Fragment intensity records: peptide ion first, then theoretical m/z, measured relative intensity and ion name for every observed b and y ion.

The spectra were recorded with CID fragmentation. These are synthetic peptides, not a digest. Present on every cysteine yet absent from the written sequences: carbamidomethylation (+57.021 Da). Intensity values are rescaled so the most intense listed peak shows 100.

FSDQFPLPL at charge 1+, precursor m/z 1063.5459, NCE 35
439.292	31	y4
478.193	3	b4
586.360	12	y5
625.262	17	b5
714.419	2	y6
722.314	4	b6
829.445	2	y7
835.398	100	b7
932.451	4	b8

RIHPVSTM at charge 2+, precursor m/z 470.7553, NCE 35
150.058	9	y1
251.106	11	y2
252.656	4	b4(2+)
270.192	5	b2
302.190	33	b5(2+)
338.138	20	y3
345.706	13	b6(2+)
396.230	19	b7(2+)
407.251	100	b3
437.206	5	y4
504.304	2	b4
534.259	72	y5
603.373	65	b5
671.318	4	y6
690.405	17	b6
791.452	9	b7

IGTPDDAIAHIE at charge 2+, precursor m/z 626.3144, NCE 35
261.145	5	y2
272.160	15	b3
398.203	12	y3
442.211	2	y8(2+)
469.241	18	y4
484.240	5	b5
490.738	100	y9(2+)
496.246	8	b10(2+)
541.262	42	y10(2+)
552.788	15	b11(2+)
569.772	11	y11(2+)
582.325	21	y5
599.267	12	b6
653.362	14	y6
670.304	3	b7
768.389	12	y7
783.388	5	b8
854.425	3	b9
883.416	8	y8
980.468	86	y9
991.484	9	b10
1081.516	3	y10
1138.537	6	y11

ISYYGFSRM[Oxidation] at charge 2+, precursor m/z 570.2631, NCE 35
166.053	2	y1
201.123	5	b2
322.154	5	y2
364.187	11	b3
388.673	2	y6(2+)
409.186	23	y3
470.205	42	y7(2+)
487.740	4	b8(2+)
513.721	14	y8(2+)
527.250	23	b4
556.255	26	y4
584.271	5	b5
613.276	100	y5
731.340	7	b6
776.340	56	y6
818.372	4	b7
939.403	40	y7
974.473	26	b8
1026.435	14	y8

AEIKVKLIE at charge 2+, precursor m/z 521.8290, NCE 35
148.060	1	y1
201.087	23	b2
261.145	11	y2
314.171	5	b3
365.247	3	y6(2+)
374.229	2	y3
391.760	4	b7(2+)
421.789	100	y7(2+)
442.266	4	b4
448.302	25	b8(2+)
486.310	4	y8(2+)
502.324	11	y4
541.334	9	b5
601.392	34	y5
669.429	8	b6
729.487	25	y6
782.513	16	b7
842.571	19	y7
895.598	11	b8

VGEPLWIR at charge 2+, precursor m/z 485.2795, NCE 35
157.097	10	b2
175.119	4	y1
286.140	30	b3
288.203	17	y2
294.187	2	y4(2+)
342.713	26	y5(2+)
407.235	10	y6(2+)
474.282	9	y3
496.277	3	b5
587.366	3	y4
682.356	6	b6
684.419	100	y5
795.440	4	b7
813.462	6	y6
870.483	10	y7

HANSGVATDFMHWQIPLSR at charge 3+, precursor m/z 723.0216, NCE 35
209.103	5	b2
262.151	1	y2
323.146	2	b3
357.219	2	y6(2+)
369.680	3	b8(2+)
375.235	2	y3
410.178	2	b4
450.259	2	y7(2+)
467.200	2	b5
472.288	38	y4
500.728	3	b10(2+)
518.788	21	y8(2+)
566.268	11	b6
584.308	13	y9(2+)
585.372	29	y5
634.777	26	b12(2+)
637.305	7	b7
657.842	24	y10(2+)
713.430	58	y6
715.356	6	y11(2+)
727.817	6	b13(2+)
738.353	3	b8
765.880	7	y12(2+)
791.846	15	b14(2+)
801.398	17	y13(2+)
848.388	32	b15(2+)
850.932	7	y14(2+)
853.380	22	b9
879.443	7	y15(2+)
896.915	7	b16(2+)
899.510	43	y7
922.959	38	y16(2+)
953.457	10	b17(2+)
979.981	100	y17(2+)
996.973	5	b18(2+)
1000.448	6	b10
1015.499	37	y18(2+)
1036.569	12	y8
1131.489	18	b11
1167.609	2	y9
1268.548	2	b12
1314.678	2	y10

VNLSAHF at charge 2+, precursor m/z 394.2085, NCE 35
166.086	3	y1
214.119	57	b2
287.653	2	y5(2+)
303.145	4	y2
311.669	3	b6(2+)
327.203	23	b3
344.674	3	y6(2+)
374.182	24	y3
414.235	3	b4
461.214	53	y4
574.298	100	y5
622.331	3	b6
688.341	17	y6

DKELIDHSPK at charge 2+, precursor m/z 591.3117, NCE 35
244.129	8	b2
331.198	4	y3
373.172	4	b3
468.257	18	y4
469.751	8	y8(2+)
486.256	7	b4
518.259	6	b9(2+)
533.798	33	y9(2+)
583.283	100	y5
599.340	3	b5
696.367	11	y6
714.367	14	b6
809.452	11	y7
851.426	6	b7
938.458	19	b8

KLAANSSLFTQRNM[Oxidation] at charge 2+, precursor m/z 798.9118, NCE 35
313.223	9	b3
384.261	18	b4
436.197	36	y3
498.303	9	b5
564.256	36	y4
585.336	18	b6
659.367	36	b12(2+)
665.304	100	y5
672.367	9	b7
716.389	100	b13(2+)
734.864	27	y13(2+)
785.452	36	b8
812.372	100	y6
925.456	55	y7
932.520	55	b9
1012.488	82	y8
1033.568	18	b10
1099.520	82	y9
1161.626	27	b11
1213.563	73	y10
1284.600	55	y11
1317.727	9	b12
1355.637	73	y12
1468.721	27	y13

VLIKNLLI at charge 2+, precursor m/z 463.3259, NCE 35
132.102	4	y1
213.160	30	b2
245.186	10	y2
326.244	8	b3
341.237	11	b6(2+)
357.250	3	y6(2+)
358.270	2	y3
397.779	73	b7(2+)
413.792	26	y7(2+)
454.339	86	b4
472.313	3	y4
568.382	3	b5
600.408	11	y5
681.466	34	b6
713.492	72	y6
794.550	100	b7
826.576	2	y7